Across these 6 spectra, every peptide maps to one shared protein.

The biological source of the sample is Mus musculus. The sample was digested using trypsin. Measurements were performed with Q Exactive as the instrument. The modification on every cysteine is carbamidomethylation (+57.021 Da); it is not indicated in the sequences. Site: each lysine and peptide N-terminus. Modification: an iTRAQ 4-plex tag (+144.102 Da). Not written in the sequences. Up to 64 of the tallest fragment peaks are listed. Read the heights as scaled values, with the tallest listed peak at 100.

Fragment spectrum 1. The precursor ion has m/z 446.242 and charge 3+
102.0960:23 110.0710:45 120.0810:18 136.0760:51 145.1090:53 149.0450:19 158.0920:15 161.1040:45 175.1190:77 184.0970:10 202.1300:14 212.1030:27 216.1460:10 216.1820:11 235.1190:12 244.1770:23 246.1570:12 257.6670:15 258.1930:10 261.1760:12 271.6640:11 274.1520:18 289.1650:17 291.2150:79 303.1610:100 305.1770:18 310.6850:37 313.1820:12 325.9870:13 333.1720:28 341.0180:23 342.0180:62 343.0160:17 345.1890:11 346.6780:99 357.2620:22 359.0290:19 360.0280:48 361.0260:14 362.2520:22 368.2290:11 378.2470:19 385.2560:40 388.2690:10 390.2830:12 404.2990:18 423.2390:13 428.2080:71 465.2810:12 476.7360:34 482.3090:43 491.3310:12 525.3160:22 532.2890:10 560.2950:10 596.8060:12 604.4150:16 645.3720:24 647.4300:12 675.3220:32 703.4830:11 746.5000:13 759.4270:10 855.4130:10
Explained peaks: y1+ at 175.1190, y3+ at 385.2560, y4+ at 482.3090, y5+ at 645.3720, y8++ at 532.2890, b1+ at 274.1520, b3++ at 289.1650, b4++ at 346.6780, b5+ at 855.4130, b5++ at 428.2080, b6++ at 476.7360, y1-NH3+ at 158.0920, y3-NH3+ at 368.2290, y4-NH3+ at 465.2810, b3-NH3+ at 560.2950, b4-NH3+ at 675.3220, a1+ at 246.1570, imm. F at 120.0810, imm. Y at 136.0760, cleaved tag at 145.1090
Call: EFRDYPPLR (confidence 0.99)

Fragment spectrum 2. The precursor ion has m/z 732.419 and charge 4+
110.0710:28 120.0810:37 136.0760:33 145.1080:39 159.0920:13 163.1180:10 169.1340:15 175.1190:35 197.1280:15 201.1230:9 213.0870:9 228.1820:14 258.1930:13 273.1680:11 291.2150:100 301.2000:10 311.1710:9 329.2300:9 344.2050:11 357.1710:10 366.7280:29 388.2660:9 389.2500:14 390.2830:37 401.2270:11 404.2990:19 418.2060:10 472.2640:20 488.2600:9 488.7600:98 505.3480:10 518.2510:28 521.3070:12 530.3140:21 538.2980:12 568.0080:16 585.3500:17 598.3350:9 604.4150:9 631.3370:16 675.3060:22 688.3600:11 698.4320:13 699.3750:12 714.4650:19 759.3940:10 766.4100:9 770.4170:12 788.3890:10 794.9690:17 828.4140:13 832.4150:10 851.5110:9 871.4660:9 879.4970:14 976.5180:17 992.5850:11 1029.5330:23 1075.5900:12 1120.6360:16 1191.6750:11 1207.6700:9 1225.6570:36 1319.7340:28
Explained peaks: y1+ at 175.1190, y4+ at 598.3350, y5+ at 699.3750, y6+ at 770.4170, y7+ at 871.4660, y9+ at 1029.5330, y11+ at 1225.6570, b4++ at 366.7280, b6+ at 976.5180, b6++ at 488.7600, b7+ at 1075.5900, b7++ at 538.2980, b10++ at 794.9690, b10+++ at 530.3140, b11++ at 851.5110, b11+++ at 568.0080, imm. F at 120.0810, imm. Y at 136.0760, cleaved tag at 145.1080
Call: SLKDEDVLQKLPVGTTATLYFR (confidence 0.99)

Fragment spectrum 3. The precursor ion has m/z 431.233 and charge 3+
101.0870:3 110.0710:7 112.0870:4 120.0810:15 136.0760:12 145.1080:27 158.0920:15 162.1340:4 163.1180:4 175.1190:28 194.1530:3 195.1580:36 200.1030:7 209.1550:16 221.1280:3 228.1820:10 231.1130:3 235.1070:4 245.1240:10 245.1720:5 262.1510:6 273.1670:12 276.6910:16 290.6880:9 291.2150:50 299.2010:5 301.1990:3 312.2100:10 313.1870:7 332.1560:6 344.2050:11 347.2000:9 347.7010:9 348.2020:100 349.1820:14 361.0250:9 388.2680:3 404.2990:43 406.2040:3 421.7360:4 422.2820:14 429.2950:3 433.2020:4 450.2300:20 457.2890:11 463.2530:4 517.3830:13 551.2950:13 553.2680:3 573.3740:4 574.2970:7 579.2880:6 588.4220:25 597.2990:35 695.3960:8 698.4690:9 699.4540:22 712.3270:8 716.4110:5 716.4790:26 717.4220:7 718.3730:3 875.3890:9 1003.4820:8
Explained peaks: y1+ at 175.1190, y2+ at 262.1510, y3+ at 349.1820, y4+ at 450.2300, y5+ at 597.2990, y6+ at 712.3270, y7+ at 875.3890, b1++ at 209.1550, b2++ at 290.6880, b3+ at 695.3960, b3++ at 348.2020, b4++ at 421.7360, y1-NH3+ at 158.0920, y2-NH3+ at 245.1240, y3-NH3+ at 332.1560, y4-NH3+ at 433.2020, y5-H2O+ at 579.2880, b5-H2O++ at 463.2530, imm. R-NH3 at 112.0870, imm. F at 120.0810, imm. Y at 136.0760, cleaved tag at 145.1080
Call: KYDFTSSR (confidence 0.99)

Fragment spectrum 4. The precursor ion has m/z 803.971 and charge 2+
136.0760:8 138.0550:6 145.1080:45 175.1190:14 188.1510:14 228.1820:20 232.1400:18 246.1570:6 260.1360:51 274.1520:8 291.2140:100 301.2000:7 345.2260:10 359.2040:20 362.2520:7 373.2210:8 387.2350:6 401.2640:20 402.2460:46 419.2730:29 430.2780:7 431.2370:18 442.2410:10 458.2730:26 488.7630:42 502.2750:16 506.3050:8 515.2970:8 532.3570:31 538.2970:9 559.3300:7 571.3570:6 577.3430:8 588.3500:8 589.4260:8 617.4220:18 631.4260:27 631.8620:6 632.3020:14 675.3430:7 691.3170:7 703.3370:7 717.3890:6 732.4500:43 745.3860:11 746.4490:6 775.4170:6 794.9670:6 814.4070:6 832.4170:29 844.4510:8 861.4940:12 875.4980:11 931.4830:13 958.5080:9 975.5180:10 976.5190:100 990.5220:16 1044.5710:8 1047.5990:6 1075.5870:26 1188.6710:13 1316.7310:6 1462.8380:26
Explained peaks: y1+ at 291.2140, y2+ at 419.2730, y3+ at 532.3570, y4+ at 631.4260, y5+ at 746.4490, y6+ at 875.4980, y7+ at 990.5220, y8++ at 631.8620, b1+ at 232.1400, b2+ at 345.2260, b3+ at 617.4220, b4+ at 732.4500, b5+ at 861.4940, b6+ at 976.5190, b6++ at 488.7630, b7+ at 1075.5870, b7++ at 538.2970, b8+ at 1188.6710, b9+ at 1316.7310, y2-H2O+ at 401.2640, y2-NH3+ at 402.2460, b6-H2O+ at 958.5080, a3+ at 589.4260, a7+ at 1047.5990, parent-H2O++ at 794.9670, int(KDED) at 632.3020, cleaved tag at 145.1080
Call: SLKDEDVLQK (confidence 0.99)

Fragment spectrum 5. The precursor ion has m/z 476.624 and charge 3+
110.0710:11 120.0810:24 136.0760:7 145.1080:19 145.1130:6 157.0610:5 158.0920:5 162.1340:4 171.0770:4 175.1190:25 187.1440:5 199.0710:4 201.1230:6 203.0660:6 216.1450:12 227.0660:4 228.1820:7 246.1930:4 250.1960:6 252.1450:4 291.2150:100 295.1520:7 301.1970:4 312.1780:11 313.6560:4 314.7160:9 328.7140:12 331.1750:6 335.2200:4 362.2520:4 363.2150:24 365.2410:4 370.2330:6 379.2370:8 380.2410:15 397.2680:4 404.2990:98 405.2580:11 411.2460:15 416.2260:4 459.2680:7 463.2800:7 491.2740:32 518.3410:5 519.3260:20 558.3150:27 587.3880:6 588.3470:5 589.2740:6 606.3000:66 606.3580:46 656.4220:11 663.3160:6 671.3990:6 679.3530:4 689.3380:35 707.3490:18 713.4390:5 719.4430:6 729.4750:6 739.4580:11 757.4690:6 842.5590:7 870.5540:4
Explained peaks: y1+ at 175.1190, y2+ at 312.1780, y3+ at 411.2460, y4+ at 558.3150, y5+ at 671.3990, b4+ at 656.4220, b4++ at 328.7140, b5+ at 757.4690, b5++ at 379.2370, b6+ at 870.5540, y1-NH3+ at 158.0920, y2-NH3+ at 295.1520, b2-NH3+ at 397.2680, b5-H2O+ at 739.4580, b5-H2O++ at 370.2330, a5+ at 729.4750, a6+ at 842.5590, imm. H at 110.0710, imm. F at 120.0810, cleaved tag at 145.1080
Call: RLLETLFVHR (confidence 0.99)

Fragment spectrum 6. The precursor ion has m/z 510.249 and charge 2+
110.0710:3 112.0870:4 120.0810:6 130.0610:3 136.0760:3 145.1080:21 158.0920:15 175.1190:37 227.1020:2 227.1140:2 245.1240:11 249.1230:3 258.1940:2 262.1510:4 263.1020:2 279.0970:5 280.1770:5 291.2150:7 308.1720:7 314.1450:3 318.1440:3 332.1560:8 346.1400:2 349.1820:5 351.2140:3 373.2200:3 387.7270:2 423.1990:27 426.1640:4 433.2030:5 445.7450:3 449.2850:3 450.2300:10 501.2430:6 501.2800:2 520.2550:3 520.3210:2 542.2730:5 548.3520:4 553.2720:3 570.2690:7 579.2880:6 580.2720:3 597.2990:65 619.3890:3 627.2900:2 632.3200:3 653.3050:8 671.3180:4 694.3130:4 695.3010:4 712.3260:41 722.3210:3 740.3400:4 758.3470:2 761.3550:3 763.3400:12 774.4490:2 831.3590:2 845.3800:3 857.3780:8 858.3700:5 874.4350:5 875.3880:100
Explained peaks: y1+ at 175.1190, y2+ at 262.1510, y3+ at 349.1820, y4+ at 450.2300, y5+ at 597.2990, y6+ at 712.3260, b1+ at 308.1720, b2+ at 423.1990, b3+ at 570.2690, b4+ at 671.3180, b5+ at 758.3470, b6+ at 845.3800, y1-NH3+ at 158.0920, y2-NH3+ at 245.1240, y3-NH3+ at 332.1560, y4-NH3+ at 433.2030, y5-H2O+ at 579.2880, y5-NH3+ at 580.2720, y6-H2O+ at 694.3130, y6-NH3+ at 695.3010, b4-H2O+ at 653.3050, b5-H2O+ at 740.3400, a1+ at 280.1770, a3+ at 542.2730, parent-H2O++ at 501.2430, int(FT) at 249.1230, int(DF) at 263.1020, imm. R-NH3 at 112.0870, imm. F at 120.0810, imm. Y at 136.0760, cleaved tag at 145.1080
Call: YDFTSSR (confidence 0.99)

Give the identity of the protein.
Very-long-chain enoyl-CoA reductase (Tecr, Q9CY27).

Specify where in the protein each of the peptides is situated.
SLKDEDVLQK (58-67), SLKDEDVLQKLPVGTTATLYFR (58-79), KYDFTSSR (116-123), YDFTSSR (117-123), RLLETLFVHR (141-150), EFRDYPPLR (292-300).

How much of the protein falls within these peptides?
A total of 49 of 308 residues (16%).